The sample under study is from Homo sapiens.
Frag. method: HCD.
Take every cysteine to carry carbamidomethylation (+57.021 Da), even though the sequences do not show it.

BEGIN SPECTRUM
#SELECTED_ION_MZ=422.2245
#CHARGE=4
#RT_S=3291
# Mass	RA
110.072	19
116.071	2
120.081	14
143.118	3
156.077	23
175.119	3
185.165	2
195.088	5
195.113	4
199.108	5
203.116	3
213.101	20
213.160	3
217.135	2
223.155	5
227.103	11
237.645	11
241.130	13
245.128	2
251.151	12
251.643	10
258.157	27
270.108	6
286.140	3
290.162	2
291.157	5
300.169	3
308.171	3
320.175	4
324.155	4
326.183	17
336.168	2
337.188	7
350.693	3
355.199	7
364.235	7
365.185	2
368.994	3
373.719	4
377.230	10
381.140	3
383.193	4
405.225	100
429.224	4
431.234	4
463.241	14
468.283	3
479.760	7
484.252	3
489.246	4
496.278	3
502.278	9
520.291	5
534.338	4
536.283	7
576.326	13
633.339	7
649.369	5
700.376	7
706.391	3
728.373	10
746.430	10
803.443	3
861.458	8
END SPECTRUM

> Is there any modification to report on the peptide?
Yes. Modification(s): deamidation on N8.

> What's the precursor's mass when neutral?
1684.869 Da, which is the difference m/z − 1.00728 multiplied by 4.

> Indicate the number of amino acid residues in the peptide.
15 residues.

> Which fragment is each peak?
156.08: y(1)+; 213.10: y(2)+; 326.18: y(3)+; 463.24: y(4)+; 576.33: y(5)+; 746.43: y(7)+; 373.72: y(7)++; 861.46: y(8)+; 431.23: y(8)++; 479.76: y(9)++; 320.18: y(9)+++; 258.16: b(2)+; 405.23: b(3)+; 203.12: b(3)++; 502.28: b(4)+; 251.64: b(4)++; 300.17: b(5)++; 728.37: b(6)+; 195.09: y(2)-H2O+; 308.17: y(3)-H2O+; 241.13: b(2)-NH3+; 377.23: a(3)+; 700.38: a(6)+; 195.11: int. PP; 199.11: int. PE-CO; 217.14: int. FP-CO; 223.16: int. LH-CO; 227.10: int. PE; 245.13: int. FP; 251.15: int. LH; 270.11: int. PN[Deamidated]G; 286.14: int. N[Deamidated]GI; 324.16: int. PPE; 364.24: int. ILH; 383.19: int. PN[Deamidated]GI; 496.28: int. PN[Deamidated]GIL; 633.34: int. PN[Deamidated]GILH; 110.07: Imm-H; 120.08: Imm-F

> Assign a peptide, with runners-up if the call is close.
TRFPPEPN[Deamidated]GILHIGH
Assignment confidence: 0.99

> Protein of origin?
Glutamine--tRNA ligase (QARS1, P47897), residues 266 to 280.

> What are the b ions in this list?
b2, b3, b4, b5 and b6.

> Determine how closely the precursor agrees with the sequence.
+0.2 ppm, based on a calculated m/z of 422.2244.

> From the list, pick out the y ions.
y1, y2, y3, y4, y5, y7, y8 and y9.